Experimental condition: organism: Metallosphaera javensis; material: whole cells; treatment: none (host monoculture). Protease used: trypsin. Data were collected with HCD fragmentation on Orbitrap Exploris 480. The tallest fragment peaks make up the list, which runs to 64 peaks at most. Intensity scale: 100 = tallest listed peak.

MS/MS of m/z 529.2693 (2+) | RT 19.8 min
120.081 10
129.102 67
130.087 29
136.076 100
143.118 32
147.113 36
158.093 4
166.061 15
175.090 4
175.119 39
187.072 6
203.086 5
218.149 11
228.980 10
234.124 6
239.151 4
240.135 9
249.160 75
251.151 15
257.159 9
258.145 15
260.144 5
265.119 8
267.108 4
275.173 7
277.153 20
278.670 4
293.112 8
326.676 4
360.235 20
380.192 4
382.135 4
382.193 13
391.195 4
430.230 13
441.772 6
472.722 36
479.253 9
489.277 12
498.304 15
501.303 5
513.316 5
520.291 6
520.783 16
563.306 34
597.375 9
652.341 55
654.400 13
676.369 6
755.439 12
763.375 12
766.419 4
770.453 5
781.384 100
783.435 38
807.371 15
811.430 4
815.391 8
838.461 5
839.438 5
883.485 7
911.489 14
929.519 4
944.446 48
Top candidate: LYEYEGKR 99%
Calculated mass: 1056.5240 Da | Matched intensity: 50% | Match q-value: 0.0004 | Order not fixed by the main ion series: G6-K7
Ion assignments: 175.12 [y1] | 360.24 [y3] | 489.28 [y4] | 652.34 [y5] | 326.68 [y5++] | 781.38 [y6] | 391.20 [y6++] | 944.45 [y7] | 472.72 [y7++] | 277.15 [b2] | 158.09 [y1-NH3] | 763.38 [y6-H2O] | 382.19 [y6-H2O++] | 249.16 [a2] | 187.07 [internal EG] | 265.12 [internal YE-CO] | 293.11 [internal YE] | 136.08 [imm(Y)]